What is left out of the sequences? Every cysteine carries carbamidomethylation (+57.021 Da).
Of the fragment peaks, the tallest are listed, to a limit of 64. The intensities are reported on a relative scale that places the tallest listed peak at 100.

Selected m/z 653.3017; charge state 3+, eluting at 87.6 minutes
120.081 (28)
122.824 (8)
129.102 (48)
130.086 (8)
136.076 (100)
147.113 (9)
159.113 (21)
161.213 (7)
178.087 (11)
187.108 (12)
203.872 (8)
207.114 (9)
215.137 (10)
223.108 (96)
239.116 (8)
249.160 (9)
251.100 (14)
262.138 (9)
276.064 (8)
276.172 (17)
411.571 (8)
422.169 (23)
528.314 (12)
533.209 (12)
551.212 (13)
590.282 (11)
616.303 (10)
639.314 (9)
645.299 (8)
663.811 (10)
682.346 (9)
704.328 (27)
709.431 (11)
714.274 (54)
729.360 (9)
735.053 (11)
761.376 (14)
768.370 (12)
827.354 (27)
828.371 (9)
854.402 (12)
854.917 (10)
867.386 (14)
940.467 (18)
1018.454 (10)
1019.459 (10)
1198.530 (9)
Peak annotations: 147.113: y1; 262.138: y2; 422.169: y3; 551.212: y4; 714.274: y5; 827.354: y6; 1198.530: y9; 663.811: y10^2; 854.402: y13^2; 251.100: b2; 1018.454: b8; 129.102: y1-H2O; 130.086: y1-NH3; 533.209: y4-H2O; 223.108: a2; 276.064: internal CD; 276.172: internal FK; 120.081: imm. F; 136.076: imm. Y; 1019.459: b8 M+1
Putative peptide: SYSFFKEEIIYECDK
Est. probability: 99%
PTMs: only the fixed ones; Calculated monoisotopic mass: 1956.8815 Da; Mass error: +0.9 ppm; Explained intensity: 63%; Taxon: Homo sapiens; Neutral mass: 1956.883 Da; Stretches of unproven order: S1-Y2, S3-F5

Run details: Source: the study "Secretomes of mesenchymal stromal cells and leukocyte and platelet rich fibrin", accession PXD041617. The specimen is from Homo sapiens. Sample details: material: L-PRF conditioned medium; extract: conditioned medium, 3 kDa ultrafiltration. Protein digestion was performed with trypsin. Instrument used: LTQ Orbitrap Elite. Fragmentation used: HCD.